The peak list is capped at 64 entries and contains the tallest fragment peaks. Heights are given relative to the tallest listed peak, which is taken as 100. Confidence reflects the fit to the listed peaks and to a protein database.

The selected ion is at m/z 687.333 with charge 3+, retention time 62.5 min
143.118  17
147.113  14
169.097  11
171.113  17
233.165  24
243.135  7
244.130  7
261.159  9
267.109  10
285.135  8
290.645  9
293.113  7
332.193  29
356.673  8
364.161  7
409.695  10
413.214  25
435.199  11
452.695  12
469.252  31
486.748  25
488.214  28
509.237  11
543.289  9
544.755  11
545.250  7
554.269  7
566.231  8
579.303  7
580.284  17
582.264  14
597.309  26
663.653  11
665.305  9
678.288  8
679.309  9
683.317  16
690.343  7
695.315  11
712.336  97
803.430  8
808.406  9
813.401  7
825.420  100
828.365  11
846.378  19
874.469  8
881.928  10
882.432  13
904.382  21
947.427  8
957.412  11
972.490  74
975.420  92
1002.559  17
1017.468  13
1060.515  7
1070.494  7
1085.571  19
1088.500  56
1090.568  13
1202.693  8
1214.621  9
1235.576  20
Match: APEHFTYELFLDQHGQK
Confidence: confident
Other possibilities: nothing close
Modified residues: none
Theoretical neutral mass: 2058.9799 Da
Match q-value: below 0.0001
Source protein: Lysine--tRNA ligase (lysS, A1B1N2)
Precursor neutral mass: 2058.977 Da
Assigned peaks:
- y1, 147.113
- b2, 169.097
- int. LF-CO, 233.165
- int. EL, 243.135
- int. LF, 261.159
- int. EH, 267.109
- int. HF, 285.135
- y5-NH3++, 290.645
- int. YE, 293.113
- y3, 332.193
- y6++, 356.673
- int. PEH, 364.161
- y7++, 413.214
- b4, 435.199
- y4, 469.252
- y8++, 486.748
- b8++, 488.214
- y9++, 543.289
- b9++, 544.755
- a5, 554.269
- y5-NH3, 580.284
- b5, 582.264
- y5, 597.309
- y16+++, 663.653
- b6-H2O, 665.305
- b6, 683.317
- y6-NH3, 695.315
- y6, 712.336
- y13++, 813.401
- y7, 825.420
- b7-H2O, 828.365
- b7, 846.378
- y14++, 881.928
- y14++ isotope, 882.432
- a8, 947.427
- b8-H2O, 957.412
- y8, 972.490
- b8, 975.420
- a9, 1060.515
- b9-H2O, 1070.494
- y9, 1085.571
- b9, 1088.500
- y10, 1214.621
- b10, 1235.576

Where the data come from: organism=Paracoccus denitrificans SD1. Experimental condition: material: cells. The peptides result from digestion with trypsin. Fragmentation: HCD; instrument: Orbitrap Exploris 480.